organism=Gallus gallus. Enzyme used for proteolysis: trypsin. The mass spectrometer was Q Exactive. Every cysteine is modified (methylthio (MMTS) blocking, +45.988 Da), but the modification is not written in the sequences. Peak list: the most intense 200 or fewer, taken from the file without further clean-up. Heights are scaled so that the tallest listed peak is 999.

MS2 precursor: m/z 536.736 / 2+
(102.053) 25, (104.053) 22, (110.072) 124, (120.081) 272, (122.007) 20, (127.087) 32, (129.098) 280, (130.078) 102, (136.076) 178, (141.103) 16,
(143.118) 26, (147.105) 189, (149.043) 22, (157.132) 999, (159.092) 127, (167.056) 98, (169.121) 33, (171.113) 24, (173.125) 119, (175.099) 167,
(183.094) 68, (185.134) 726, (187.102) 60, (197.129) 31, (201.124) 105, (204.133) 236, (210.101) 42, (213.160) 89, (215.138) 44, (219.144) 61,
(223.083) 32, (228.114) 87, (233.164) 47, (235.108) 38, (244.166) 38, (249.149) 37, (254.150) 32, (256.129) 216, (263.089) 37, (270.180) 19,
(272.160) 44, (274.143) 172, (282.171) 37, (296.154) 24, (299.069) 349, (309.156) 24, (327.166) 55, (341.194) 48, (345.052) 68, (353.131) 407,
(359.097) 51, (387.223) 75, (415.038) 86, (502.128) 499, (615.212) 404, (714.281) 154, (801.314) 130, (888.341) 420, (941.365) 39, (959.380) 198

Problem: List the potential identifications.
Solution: LASSVLCCGK
Chance of being right: 99%
Close rivals: none found

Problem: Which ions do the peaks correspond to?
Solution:
204.13  y2
353.13  y3
502.13  y4
615.21  y5
714.28  y6
801.31  y7
888.34  y8
959.38  y9
272.16  b3
941.37  y9-H2O
254.15  b3-H2O
157.13  a2
244.17  a3
213.16  internal VL
263.09  internal LC
387.22  internal SSVL

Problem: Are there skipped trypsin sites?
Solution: Zero missed sites.

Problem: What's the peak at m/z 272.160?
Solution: m/z 272.160 = b3; the first 3 residues (LAS), charge 1+.